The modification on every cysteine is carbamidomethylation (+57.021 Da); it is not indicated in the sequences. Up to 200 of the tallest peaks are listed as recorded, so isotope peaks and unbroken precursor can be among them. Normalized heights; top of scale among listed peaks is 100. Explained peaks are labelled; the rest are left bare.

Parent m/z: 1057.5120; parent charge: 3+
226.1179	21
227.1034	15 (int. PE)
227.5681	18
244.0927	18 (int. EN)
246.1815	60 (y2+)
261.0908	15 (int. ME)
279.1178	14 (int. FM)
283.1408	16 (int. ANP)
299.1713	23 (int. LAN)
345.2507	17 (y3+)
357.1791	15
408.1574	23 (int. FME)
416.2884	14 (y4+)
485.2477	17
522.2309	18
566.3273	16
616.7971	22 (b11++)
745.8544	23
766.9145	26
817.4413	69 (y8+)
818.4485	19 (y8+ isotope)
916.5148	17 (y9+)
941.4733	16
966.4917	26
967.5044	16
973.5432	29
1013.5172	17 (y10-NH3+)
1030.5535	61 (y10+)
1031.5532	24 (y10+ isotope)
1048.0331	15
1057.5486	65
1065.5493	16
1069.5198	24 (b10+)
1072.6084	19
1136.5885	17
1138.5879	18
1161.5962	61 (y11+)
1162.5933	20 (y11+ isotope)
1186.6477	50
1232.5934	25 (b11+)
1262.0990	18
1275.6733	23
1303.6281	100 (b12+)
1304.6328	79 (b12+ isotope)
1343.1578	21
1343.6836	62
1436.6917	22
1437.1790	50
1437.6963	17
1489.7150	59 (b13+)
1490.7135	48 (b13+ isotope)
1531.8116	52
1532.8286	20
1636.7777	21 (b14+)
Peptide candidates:
1. RLANPETASEYAWFMELMNVENASAVVK - 90%
Mods: none; Mass error: -2.2 ppm; Share of listed intensity explained: 55%; Bonds covered: 12 of 27; Precursor neutral mass: 3169.514 Da

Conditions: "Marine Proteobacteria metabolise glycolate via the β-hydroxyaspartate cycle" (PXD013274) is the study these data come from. This one is from Paracoccus denitrificans PD1222. Conditions of this sample: strain: PD1222; material: cells; time: mid-exponential phase; extract: SDS lysate, tryptic peptides (SP3). Cleaved with trypsin. For these measurements the instrument was Q Exactive.